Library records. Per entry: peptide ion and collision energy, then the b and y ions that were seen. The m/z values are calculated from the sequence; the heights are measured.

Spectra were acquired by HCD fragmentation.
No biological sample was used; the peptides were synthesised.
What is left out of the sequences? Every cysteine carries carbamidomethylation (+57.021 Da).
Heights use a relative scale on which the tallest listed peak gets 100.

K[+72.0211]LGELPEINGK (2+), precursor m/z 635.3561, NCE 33
147.11 100 y1
204.13 13 y2
314.21 17 b2
318.18 18 y3
371.23 16 b3
431.26 18 y4
657.36 70 y6
770.44 20 y7
899.48 10 y8
956.50 45 y9

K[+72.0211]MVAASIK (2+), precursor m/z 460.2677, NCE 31
147.11 37 y1
260.20 13 y2
294.69 1 y6(2+)
332.16 34 b2
347.23 13 y3
360.21 1 y7(2+)
387.21 1 b7(2+)
418.27 15 y4
431.23 20 b3
489.30 46 y5
502.27 3 b4
573.31 4 b5
588.37 100 y6
660.34 1 b6
719.41 47 y7
773.42 1 b7

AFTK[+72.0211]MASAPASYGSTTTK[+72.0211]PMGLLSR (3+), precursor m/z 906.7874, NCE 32
175.12 42 y1
219.11 8 b2
262.15 12 y2
320.16 1 b3
375.24 10 y3
387.22 16 y7(2+)
487.28 12 y8(2+)
520.28 7 b4
545.34 11 y5
568.28 6 b11(2+)
638.85 1 y11(2+)
651.32 5 b5
676.38 4 y6
722.35 15 b6
773.43 100 y7
792.41 1 y14(2+)
809.39 10 b7
822.88 1 b16(2+)
871.44 1 y16(2+)
873.41 8 b17(2+)
880.42 10 b8
919.97 4 y17(2+)
973.55 18 y8
1034.52 3 y20(2+)
1048.51 10 b10
1074.60 17 y9
1087.51 4 b20(2+)
1175.65 19 y10
1276.69 3 y11
1363.72 1 y12
1420.75 7 y13
1442.66 1 b14
1583.81 3 y14
1644.76 1 b16